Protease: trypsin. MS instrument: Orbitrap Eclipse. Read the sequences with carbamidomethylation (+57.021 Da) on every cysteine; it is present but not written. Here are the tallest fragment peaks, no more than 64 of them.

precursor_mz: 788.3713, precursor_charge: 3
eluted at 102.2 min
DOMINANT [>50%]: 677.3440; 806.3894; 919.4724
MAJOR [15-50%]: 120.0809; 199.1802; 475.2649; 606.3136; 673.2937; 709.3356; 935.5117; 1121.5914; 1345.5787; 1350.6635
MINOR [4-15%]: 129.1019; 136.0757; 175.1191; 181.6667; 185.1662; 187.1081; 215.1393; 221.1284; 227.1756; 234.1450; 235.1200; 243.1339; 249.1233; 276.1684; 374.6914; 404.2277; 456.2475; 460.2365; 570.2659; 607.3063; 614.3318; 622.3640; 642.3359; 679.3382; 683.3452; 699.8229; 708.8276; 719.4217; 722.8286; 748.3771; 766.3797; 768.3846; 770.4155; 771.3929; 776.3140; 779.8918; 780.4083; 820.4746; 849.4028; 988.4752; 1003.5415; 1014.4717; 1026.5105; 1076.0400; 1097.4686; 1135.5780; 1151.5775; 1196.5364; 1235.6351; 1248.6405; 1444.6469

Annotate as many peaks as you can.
[(175.1191, "y1"), (276.1684, "y2"), (404.2277, "y3"), (475.2649, "y4"), (606.3136, "y5"), (677.3440, "y6"), (806.3894, "y7"), (919.4724, "y8"), (460.2365, "y8++"), (249.1233, "b2"), (570.2659, "b5"), (1014.4717, "b9"), (1345.5787, "b12"), (673.2937, "b12++"), (1444.6469, "b13"), (722.8286, "b13++"), (849.4028, "b8-H2O"), (221.1284, "a2"), (215.1393, "int IE-CO"), (235.1200, "int PH"), (243.1339, "int IE"), (120.0809, "immonium F")]

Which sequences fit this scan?
FTSPHPAEFTDDVIEAMAQTR
How sure: 99%